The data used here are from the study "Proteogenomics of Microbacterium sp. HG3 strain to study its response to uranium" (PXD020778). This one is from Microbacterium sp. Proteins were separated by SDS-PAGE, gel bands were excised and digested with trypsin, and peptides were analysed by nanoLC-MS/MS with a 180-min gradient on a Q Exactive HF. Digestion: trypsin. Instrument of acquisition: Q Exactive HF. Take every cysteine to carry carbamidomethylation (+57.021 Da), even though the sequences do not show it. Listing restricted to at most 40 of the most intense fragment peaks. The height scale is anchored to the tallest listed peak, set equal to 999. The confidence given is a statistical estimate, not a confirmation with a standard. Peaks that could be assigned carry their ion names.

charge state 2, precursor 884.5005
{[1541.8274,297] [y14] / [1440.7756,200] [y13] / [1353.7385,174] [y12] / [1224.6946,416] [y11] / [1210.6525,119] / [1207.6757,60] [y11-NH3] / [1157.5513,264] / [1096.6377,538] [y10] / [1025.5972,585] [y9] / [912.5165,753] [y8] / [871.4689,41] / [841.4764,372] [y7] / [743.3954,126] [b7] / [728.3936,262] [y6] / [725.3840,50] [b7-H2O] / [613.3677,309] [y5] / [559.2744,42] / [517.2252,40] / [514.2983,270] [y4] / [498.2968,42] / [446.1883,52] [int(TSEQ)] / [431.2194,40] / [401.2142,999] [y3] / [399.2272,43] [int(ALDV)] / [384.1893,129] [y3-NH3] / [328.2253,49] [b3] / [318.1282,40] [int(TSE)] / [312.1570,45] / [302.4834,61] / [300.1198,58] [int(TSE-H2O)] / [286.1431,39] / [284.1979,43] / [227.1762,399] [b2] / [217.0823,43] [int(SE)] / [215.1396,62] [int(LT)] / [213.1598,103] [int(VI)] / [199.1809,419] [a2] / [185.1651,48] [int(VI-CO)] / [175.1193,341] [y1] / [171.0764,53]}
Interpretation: ILTSEQALALDVIPER - fair, 75%; alternatively IITSEQALALDVIPER - speculative, 25%
The sequence fits with Ile and with Leu.
Measured neutral mass: 1766.986 Da